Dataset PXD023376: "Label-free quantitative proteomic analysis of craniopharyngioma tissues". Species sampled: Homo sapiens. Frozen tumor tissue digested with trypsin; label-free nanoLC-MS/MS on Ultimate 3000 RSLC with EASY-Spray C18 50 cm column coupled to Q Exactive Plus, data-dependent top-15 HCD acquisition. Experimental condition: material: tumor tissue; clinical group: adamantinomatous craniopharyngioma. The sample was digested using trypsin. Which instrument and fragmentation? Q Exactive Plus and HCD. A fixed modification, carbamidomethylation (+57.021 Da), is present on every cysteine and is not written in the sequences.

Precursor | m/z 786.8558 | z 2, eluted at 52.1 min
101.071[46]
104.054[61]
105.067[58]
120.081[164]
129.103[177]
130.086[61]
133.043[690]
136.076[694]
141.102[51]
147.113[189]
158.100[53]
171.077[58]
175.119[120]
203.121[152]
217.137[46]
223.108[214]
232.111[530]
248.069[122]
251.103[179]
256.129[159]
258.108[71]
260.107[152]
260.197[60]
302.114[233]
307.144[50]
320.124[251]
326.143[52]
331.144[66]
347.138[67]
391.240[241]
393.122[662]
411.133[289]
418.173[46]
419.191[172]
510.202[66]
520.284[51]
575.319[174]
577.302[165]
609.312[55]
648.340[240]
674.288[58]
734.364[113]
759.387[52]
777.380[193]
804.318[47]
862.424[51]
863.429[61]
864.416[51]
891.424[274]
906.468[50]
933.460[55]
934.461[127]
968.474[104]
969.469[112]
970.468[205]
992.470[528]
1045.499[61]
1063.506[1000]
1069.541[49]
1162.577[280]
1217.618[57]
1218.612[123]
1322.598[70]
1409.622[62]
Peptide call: YSCVATNEAGEMIK (0.99)
Chemical formula: C65H105N17O24S2
Error: +0.7 ppm
Explained intensity: 70%
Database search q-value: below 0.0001
Measured neutral mass: 1571.697 Da
Peak identities:
- 1063.51: y10+
- 136.08: imm. Y
- 133.04: imm. C(cam)
- 393.12: b3-H2O+
- 232.11: CV-CO internal
- 992.47: y9+
- 411.13: b3+
- 1162.58: y11+
- 891.42: y8+
- 391.24: y3+
- 648.34: y6+
- 223.11: a2+
- 777.38: y7+
- 147.11: y1+
- 251.10: b2+
- 129.10: y1-H2O+
- 577.30: y5+
- 260.11: CV internal
- 248.07: SC internal
- 258.11: EAG internal
- 1322.60: y12+
- 347.14: SCV internal
- 331.14: CVA internal
- 510.20: b4+
- 1045.50: y10-H2O+
- 130.09: y1-NH3+
- 104.05: imm. M
- 260.20: y2+
- 520.28: y4+
- 418.17: SCVA internal